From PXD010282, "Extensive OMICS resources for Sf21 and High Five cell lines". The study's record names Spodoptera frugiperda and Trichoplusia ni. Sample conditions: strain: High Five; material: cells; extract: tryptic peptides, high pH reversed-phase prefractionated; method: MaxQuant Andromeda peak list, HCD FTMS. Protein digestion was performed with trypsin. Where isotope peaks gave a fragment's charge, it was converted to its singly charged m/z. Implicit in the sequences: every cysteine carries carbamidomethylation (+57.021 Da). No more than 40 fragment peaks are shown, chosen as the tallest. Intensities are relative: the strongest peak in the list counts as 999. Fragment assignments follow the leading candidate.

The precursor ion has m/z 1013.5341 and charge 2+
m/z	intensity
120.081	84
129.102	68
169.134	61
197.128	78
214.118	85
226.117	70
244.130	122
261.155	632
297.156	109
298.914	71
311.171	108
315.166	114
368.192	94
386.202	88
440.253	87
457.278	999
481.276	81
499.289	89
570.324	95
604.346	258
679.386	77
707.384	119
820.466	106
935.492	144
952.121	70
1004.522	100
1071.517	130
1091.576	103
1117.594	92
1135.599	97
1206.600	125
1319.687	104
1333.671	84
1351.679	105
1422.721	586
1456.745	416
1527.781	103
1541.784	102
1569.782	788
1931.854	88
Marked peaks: 261.155 -> y2 +NK, 457.278 -> y4 +PV, 604.346 -> y5 +F, 1091.576 -> y10, 1206.600 -> y11 +D, 1319.687 -> y12 +L, 1456.745 -> y13 +H, 1527.781 -> y14 +A, 214.118 -> b3 +AAA, 315.166 -> b4 +T, 386.202 -> b5 +A, 499.289 -> b6 +L, 570.324 -> b7 +A, 707.384 -> b8 +H, 820.466 -> b9 +L, 935.492 -> b10 +D, 1135.599 -> b12 +SI, 1351.679 -> b14 +SE, 1422.721 -> b15 +A, 1569.782 -> b16 +F, 129.102 -> y1-H2O, 244.130 -> y2-NH3, 440.253 -> y4-NH3, 297.156 -> b4-H2O, 368.192 -> b5-H2O, 481.276 -> b6-H2O, 1117.594 -> b12-H2O, 1333.671 -> b14-H2O, 679.386 -> a8, 1541.784 -> a16, 169.134 -> int PV-CO, 197.128 -> int PV, 311.171 -> int PVN, 120.081 -> imm. F
Best candidate: AAATALAHLDSISEAFPVNK
Probability: 99%
Not ruled out: none
PTMs: none
Elemental formula: C90H144N24O29
Calculated monoisotopic mass: 2025.0531 Da
Intensity explained: 92%
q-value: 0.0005
Protein: T-complex protein 1 subunit epsilon (LOC113504153, A0A7E5WP28)
Position in protein: 141-160
Protein's organism: Trichoplusia ni